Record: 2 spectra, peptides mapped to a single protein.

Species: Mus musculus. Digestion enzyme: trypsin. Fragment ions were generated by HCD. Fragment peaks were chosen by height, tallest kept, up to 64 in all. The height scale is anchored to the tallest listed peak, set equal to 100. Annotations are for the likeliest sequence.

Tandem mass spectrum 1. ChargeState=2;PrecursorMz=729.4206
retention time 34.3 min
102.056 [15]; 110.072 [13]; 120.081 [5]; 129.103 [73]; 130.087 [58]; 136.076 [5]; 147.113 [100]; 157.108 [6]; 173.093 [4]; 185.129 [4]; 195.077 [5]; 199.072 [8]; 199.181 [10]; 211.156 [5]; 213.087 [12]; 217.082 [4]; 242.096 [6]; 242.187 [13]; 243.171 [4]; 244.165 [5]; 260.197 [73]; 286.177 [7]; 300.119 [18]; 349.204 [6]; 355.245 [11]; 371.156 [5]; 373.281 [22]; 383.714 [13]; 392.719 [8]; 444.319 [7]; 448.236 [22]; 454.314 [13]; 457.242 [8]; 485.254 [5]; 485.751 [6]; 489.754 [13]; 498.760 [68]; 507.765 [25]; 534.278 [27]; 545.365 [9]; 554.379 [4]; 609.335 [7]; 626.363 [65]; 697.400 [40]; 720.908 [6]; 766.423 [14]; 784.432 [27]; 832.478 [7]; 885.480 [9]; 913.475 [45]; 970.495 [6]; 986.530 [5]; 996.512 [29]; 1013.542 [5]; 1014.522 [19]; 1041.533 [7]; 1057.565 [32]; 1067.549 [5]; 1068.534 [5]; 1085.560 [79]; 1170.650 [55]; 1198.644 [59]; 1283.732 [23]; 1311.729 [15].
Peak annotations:
- 102.056: imm. E
- 129.103: y1-18
- 130.087: y1-17
- 147.113: y1
- 173.093: int. TA
- 185.129: int. AL
- 199.072: int. SE-18
- 217.082: int. SE
- 242.187: y2-18
- 243.171: y2-17
- 260.197: y2
- 286.177: int. TAL
- 349.204: b7^2
- 355.245: b3
- 373.281: y3
- 383.714: b8-18^2
- 392.719: b8^2
- 444.319: y4
- 448.236: b9-18^2
- 454.314: b4
- 457.242: b9^2
- 498.760: b10-18^2
- 507.765: b10^2
- 534.278: b11-18^2
- 545.365: y5
- 609.335: b6-17
- 626.363: b6
- 697.400: b7
- 720.908: prec-17^2
- 766.423: b8-18
- 784.432: b8
- 832.478: y8
- 885.480: a9
- 913.475: b9
- 986.530: a10
- 996.512: b10-18
- 1014.522: b10
- 1057.565: a11
- 1067.549: b11-18
- 1068.534: b11-17
- 1085.560: b11
- 1170.650: a12
- 1198.644: b12
- 1283.732: y13-18
- 1311.729: b13
Proposed peptides:
- RVVVGDASETALLK (99%)

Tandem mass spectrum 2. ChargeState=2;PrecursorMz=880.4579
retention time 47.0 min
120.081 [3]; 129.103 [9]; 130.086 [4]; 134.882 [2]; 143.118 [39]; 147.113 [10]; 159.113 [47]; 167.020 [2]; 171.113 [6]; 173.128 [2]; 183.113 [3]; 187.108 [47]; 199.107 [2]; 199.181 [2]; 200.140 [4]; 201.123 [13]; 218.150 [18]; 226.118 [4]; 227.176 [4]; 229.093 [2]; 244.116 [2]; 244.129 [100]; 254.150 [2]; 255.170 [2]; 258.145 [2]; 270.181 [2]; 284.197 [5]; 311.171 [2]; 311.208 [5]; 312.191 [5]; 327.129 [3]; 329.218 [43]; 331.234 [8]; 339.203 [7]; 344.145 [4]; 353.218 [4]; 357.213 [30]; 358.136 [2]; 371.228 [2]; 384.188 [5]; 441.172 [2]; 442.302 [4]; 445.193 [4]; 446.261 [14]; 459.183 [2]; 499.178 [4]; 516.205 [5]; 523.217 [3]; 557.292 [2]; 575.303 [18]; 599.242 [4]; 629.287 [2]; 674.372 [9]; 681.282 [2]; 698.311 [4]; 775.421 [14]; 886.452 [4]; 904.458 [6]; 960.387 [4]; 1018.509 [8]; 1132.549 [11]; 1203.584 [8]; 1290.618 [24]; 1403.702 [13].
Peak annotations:
- 129.103: y1-18
- 130.086: y1-17
- 143.118: int. GI-28
- 147.113: y1
- 159.113: a2
- 171.113: int. GI
- 187.108: b2
- 199.181: int. II-28
- 200.140: y2-18
- 201.123: y2-17
- 218.150: y2
- 226.118: b3-18
- 227.176: int. II
- 229.093: int. NN
- 244.129: b3
- 270.181: int. VGI
- 284.197: int. GII
- 329.218: a4
- 331.234: y3
- 339.203: b4-18
- 344.145: int. VED
- 357.213: b4
- 358.136: int. NNE
- 371.228: int. GIIS
- 445.193: int. TVED
- 446.261: y4
- 459.183: int. NNET
- 557.292: y5-18
- 575.303: y5
- 674.372: y6
- 775.421: y7
- 886.452: y8-18
- 904.458: y8
- 1018.509: y9
- 1132.549: y10
- 1203.584: y11
- 1290.618: y12
- 1403.702: y13
Proposed peptides:
- SVGIISANNETVEDIAK (99%)

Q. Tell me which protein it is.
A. Potassium-transporting ATPase alpha chain 2 (Atp12a, Q9Z1W8).

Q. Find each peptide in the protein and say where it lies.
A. RVVVGDASETALLK (456-469), SVGIISANNETVEDIAK (641-657).

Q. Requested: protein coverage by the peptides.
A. 31 of 1035 residues, which is 3%.